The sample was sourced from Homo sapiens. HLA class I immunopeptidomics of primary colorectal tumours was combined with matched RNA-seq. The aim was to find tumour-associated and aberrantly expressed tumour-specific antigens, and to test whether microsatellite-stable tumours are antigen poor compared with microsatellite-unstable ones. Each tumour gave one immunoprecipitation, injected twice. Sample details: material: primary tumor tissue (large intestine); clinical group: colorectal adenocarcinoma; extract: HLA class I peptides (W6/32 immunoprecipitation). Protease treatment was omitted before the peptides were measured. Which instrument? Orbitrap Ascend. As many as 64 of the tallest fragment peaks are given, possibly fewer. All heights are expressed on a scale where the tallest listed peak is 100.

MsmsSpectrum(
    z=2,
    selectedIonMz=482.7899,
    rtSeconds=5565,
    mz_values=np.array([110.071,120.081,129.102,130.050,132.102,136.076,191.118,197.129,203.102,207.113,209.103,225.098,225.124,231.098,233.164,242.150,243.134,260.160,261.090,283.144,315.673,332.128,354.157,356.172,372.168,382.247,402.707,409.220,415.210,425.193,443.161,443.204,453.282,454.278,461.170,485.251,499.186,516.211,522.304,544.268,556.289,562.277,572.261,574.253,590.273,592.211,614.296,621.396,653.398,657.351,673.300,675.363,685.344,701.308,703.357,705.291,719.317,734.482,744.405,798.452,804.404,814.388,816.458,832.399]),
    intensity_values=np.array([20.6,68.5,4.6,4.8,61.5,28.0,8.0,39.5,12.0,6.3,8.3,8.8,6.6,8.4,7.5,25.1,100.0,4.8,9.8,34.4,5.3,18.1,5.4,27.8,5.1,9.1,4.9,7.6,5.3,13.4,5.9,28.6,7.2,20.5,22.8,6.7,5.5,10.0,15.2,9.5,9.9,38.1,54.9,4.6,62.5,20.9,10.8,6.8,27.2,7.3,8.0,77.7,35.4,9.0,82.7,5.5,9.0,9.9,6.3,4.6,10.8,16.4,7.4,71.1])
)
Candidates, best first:
1. TELFITKL [80%]
Fragment annotation: 120.08 -> imm F; 132.10 -> y(1); 203.10 -> a(2); 734.48 -> y(6); 231.10 -> b(2); 816.46 -> b(7)-NH3; 621.40 -> y(5)